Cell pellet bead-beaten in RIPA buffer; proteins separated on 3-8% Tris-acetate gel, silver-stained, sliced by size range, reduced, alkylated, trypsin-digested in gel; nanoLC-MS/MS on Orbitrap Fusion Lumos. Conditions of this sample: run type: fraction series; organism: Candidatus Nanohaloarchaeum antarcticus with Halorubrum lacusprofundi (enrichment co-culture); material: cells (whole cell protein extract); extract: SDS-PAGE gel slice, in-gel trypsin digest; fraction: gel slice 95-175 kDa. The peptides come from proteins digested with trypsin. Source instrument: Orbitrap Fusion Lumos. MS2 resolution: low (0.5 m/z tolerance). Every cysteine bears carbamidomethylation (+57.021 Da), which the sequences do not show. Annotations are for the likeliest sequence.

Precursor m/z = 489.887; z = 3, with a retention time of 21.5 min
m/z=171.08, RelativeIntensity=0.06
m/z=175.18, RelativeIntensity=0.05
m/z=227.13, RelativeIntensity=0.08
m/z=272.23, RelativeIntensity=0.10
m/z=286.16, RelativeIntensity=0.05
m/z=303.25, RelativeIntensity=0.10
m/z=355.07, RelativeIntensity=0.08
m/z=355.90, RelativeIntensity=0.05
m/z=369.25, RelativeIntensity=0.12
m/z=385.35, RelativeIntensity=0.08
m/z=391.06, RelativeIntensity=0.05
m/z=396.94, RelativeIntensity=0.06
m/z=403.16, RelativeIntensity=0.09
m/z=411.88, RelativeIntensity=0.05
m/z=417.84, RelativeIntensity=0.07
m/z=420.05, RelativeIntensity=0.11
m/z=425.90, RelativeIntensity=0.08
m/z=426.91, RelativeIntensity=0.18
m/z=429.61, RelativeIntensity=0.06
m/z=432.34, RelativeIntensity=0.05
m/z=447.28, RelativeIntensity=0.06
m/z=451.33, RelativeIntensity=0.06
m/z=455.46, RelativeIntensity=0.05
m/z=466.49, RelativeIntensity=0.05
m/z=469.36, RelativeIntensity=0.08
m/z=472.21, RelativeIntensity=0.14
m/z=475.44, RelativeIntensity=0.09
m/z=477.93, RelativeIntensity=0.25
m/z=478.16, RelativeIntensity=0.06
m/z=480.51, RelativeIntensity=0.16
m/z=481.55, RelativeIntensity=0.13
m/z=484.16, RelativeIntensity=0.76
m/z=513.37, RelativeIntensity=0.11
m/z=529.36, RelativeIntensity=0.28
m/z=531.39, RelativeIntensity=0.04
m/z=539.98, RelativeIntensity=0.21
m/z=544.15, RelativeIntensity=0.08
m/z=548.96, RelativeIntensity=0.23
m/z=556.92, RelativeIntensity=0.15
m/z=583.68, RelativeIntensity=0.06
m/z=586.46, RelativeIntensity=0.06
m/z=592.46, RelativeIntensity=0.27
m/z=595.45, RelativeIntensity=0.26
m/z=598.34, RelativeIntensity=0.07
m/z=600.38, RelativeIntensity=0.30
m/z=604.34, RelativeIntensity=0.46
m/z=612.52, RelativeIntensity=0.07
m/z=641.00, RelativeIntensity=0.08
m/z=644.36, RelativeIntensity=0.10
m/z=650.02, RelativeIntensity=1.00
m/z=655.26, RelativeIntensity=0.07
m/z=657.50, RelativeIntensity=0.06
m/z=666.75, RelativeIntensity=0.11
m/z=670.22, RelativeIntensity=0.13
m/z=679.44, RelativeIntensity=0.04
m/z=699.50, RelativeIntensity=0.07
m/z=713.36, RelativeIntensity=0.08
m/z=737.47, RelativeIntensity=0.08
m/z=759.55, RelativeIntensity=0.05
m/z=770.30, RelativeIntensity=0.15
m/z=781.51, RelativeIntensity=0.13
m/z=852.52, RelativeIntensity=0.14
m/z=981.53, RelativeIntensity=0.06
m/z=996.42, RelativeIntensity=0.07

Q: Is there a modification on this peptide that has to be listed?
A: Modifications to report: none.

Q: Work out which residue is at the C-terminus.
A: R (arginine).

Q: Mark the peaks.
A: 600.38 is y5; 548.96 is y9^2; 539.98 is y9-H2O^2; 426.91 is y7^2; 852.52 is y7; 670.22 is y11^2; 369.25 is y6^2; 513.37 is y4; 272.23 is y2; 475.44 is y8-H2O^2; 713.36 is b6-H2O; 469.36 is b8-H2O^2; 227.13 is b2-NH3; 385.35 is y3; 355.07 is b3-NH3; 737.47 is y6; 598.34 is b5-H2O; 478.16 is b8^2; 175.18 is y1

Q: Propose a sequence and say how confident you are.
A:
* QDQEDDHSQLPR | very high

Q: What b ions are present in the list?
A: b8.

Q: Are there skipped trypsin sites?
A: Missed cleavages: none.